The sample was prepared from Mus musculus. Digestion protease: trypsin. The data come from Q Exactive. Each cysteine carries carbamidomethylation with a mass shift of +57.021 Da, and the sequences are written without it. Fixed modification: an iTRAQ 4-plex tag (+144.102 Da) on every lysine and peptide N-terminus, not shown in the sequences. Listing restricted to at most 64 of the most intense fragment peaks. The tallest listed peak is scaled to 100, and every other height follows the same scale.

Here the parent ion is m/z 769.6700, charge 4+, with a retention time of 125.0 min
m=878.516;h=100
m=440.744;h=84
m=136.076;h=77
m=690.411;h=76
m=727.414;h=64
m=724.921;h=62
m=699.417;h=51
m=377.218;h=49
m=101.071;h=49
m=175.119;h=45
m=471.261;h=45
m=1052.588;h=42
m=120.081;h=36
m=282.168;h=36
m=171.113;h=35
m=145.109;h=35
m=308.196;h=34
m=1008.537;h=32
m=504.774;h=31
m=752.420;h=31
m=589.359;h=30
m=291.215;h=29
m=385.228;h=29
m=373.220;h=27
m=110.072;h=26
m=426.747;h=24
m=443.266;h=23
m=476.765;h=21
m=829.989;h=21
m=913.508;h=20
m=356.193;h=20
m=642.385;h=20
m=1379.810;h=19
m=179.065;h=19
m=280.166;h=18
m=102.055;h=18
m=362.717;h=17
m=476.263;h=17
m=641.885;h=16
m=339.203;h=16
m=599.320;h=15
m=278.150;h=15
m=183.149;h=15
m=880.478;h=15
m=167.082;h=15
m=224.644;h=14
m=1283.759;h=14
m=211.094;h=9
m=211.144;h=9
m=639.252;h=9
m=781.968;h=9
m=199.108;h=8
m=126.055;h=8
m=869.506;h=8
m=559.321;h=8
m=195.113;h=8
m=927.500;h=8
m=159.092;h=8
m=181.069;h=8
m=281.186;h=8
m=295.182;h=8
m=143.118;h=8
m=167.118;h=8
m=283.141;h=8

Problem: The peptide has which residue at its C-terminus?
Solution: It is arginine (R).

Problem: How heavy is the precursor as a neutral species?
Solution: It comes to 3074.651 Da, via (m/z − 1.00728) × 4.

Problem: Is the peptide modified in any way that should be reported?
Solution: Yes, namely phosphorylation on S14.

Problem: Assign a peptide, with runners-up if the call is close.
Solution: HPPLYQAGLTPPLS(ph)PPKSVPASVPTR
Conf.: 99%

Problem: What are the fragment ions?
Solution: y16-H3PO4^2 878.516 | b6^2 440.744 | Y immonium 136.076 | y12^2 690.411 | y7 727.414 | y13-H3PO4^2 724.921 | Q immonium 101.071 | y1 175.119 | int. PPLY 471.261 | b1 282.168 | int. GL 171.113 | whole tag 145.109 | int. PPL 308.196 | b8 1008.537 | b8^2 504.774 | b5 752.420 | b4 589.359 | y3 373.220 | H immonium 110.072 | y15-H3PO4^2 829.989 | y9 913.508 | y3-NH3 356.193 | y11^2 13C 642.385 | y12 1379.810 | y5^2 280.166 | b7^2 476.263 | y11^2 641.885 | int. PPLYQ 599.320 | int. PL-CO 183.149 | b6 880.478 | int. PL 211.144 | int. TP 199.108 | y5 559.321 | int. PP 195.113 | y16^2 927.500 | b4^2 295.182 | int. GL-CO 143.118 | int. PP-CO 167.118

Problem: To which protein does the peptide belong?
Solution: Proline-rich protein 12 (Prr12, E9PYL2), residues 1286 to 1311.

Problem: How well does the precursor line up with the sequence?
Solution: The calculated m/z equals 769.6713; accordingly, the error equals -1.7 ppm.